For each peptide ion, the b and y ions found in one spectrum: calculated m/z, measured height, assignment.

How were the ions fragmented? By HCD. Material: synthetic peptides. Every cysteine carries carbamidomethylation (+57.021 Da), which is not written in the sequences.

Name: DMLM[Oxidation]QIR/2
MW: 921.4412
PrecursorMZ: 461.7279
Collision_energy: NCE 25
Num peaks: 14
175.119 16 y1
247.075 50 b2
282.152 2 y4++
288.203 9 y2
338.694 55 y5++
360.159 12 b3
404.214 9 y6++
416.262 30 y3
507.194 5 b4
563.297 76 y4
635.253 2 b5
676.381 100 y5
748.337 1 b6
807.422 1 y6

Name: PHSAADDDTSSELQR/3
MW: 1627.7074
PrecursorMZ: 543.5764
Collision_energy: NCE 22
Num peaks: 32
175.119 12 y1
235.119 12 b2
273.156 1 y4++
290.130 3 b6++
303.178 22 y2
316.672 12 y5++
322.151 1 b3
347.643 9 b7++
360.188 26 y6++
393.188 3 b4
405.157 41 b8++
410.712 18 y7++
416.262 39 y3
455.680 84 b9++
464.225 8 b5
499.197 16 b10++
542.713 5 b11++
545.304 42 y4
579.252 12 b6
607.234 20 b12++
632.336 97 y5
663.776 9 b13++
694.279 14 b7
719.368 100 y6
727.805 6 b14++
809.306 49 b8
820.416 17 y7
910.354 24 b9
935.443 3 y8
997.386 9 b10
1084.418 3 b11
1213.460 5 b12

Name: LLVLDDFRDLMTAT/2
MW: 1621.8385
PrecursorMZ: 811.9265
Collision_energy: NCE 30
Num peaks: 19
120.066 9 y1
191.103 8 y2
227.175 100 b2
292.150 3 y3
326.244 29 b3
439.328 3 b4
544.293 6 b9++
600.835 2 b10++
807.403 3 y7
954.471 19 y8
972.551 3 b8
1069.498 12 y9
1087.578 10 b9
1184.525 21 y10
1200.662 13 b10
1297.609 30 y11
1331.703 16 b11
1396.678 23 y12
1432.750 3 b12

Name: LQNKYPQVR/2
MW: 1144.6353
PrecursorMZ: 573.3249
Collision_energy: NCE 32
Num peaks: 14
175.119 15 y1
242.150 35 b2
250.153 2 y4++
274.187 2 y2
356.193 7 b3
395.732 2 y6++
452.754 10 y7++
484.288 5 b4
499.299 100 y4
516.783 5 y8++
647.351 12 b5
662.362 69 y5
790.457 29 y6
904.500 97 y7

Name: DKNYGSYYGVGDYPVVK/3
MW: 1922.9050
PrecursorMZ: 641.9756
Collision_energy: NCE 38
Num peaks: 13
147.113 100 y1
173.128 38 y3++
244.129 15 b2
246.181 67 y2
261.121 26 b4++
358.172 18 b3
442.302 86 y4
605.366 64 y5
665.289 17 b6
777.414 95 y7
828.352 14 b7
876.483 17 y8
933.504 35 y9